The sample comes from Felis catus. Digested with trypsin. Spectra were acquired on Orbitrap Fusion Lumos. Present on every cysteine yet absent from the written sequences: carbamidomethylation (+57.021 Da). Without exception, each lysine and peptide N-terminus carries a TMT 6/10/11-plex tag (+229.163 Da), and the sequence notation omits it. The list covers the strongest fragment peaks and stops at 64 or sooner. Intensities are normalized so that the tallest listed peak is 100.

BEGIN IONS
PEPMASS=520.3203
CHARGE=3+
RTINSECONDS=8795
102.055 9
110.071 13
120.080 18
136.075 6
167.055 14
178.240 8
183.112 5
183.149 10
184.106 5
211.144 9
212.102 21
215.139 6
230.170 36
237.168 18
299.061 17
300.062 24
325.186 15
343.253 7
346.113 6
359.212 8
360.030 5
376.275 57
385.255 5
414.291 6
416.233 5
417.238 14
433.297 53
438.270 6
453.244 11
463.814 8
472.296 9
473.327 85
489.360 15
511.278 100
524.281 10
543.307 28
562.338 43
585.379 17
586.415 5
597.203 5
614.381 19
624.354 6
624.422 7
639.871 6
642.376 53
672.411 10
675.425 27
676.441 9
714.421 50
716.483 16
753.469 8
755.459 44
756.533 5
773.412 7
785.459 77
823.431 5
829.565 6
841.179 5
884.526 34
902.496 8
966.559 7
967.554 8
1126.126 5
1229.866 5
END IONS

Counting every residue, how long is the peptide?
Residue count: 10.

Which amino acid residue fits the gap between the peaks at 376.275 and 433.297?
The difference is 57.022, which corresponds to glycine (G), residue mass 57.021.

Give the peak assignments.
102.055: immonium E
230.170: tag ion
359.212: b1
376.275: y1
433.297: y2
472.296: b2
562.338: y3
585.379: b3
675.425: y4
714.421: b4
785.459: b5
884.526: b6

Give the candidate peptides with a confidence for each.
ELLEAVLEGK
Estimated probability: 0.99

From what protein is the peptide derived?
Cingulin (CGN, A0ABI8AER9), residues 483 to 492.

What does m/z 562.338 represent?
The signal at m/z 562.338 is annotated y3: the last 3 residues (EGK), charge 1+.

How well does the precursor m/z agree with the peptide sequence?
The m/z should be 520.3201 in theory, so the error is +0.5 ppm.